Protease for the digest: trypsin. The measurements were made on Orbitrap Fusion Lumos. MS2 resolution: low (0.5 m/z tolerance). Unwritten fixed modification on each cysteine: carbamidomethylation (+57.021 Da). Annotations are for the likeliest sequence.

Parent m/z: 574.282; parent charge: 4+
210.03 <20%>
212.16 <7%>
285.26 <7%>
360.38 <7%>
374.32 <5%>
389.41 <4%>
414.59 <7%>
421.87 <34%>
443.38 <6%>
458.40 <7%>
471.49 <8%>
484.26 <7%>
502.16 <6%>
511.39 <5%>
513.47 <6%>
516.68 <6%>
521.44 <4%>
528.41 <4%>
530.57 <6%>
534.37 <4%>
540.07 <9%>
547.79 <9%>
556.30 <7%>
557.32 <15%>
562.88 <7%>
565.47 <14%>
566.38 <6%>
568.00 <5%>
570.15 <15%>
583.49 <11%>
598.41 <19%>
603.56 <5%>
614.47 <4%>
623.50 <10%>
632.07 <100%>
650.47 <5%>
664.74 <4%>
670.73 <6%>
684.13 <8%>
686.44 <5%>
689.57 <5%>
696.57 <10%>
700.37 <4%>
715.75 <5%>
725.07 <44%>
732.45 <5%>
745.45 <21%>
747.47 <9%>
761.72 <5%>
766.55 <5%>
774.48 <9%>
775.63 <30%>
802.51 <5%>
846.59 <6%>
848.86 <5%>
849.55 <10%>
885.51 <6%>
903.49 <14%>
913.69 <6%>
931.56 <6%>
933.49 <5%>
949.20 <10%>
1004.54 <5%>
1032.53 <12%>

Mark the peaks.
{"y10++": 540.07, "y11++ +S": 583.49, "y12++ +P": 632.07, "y12+++": 421.87, "y13++ +E": 696.57, "y14++ +G": 725.07, "y15++ +T": 775.63, "y17++ +EF": 913.69, "y18++ +A": 949.20, "b2 +HF": 285.26, "b5 +LAE": 598.41, "b6 +F": 745.45, "b9 +TGE": 1032.53, "b10++ +P": 565.47, "b8-H2O": 885.51, "b8 or b17++": 903.49, "prec-H2O++++": 570.15}

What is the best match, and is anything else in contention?
  HFLAEFTGEPSHAGARPEQGR | 0.99

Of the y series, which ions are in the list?
y10, y11, y12, y13, y14, y15, y17 and y18.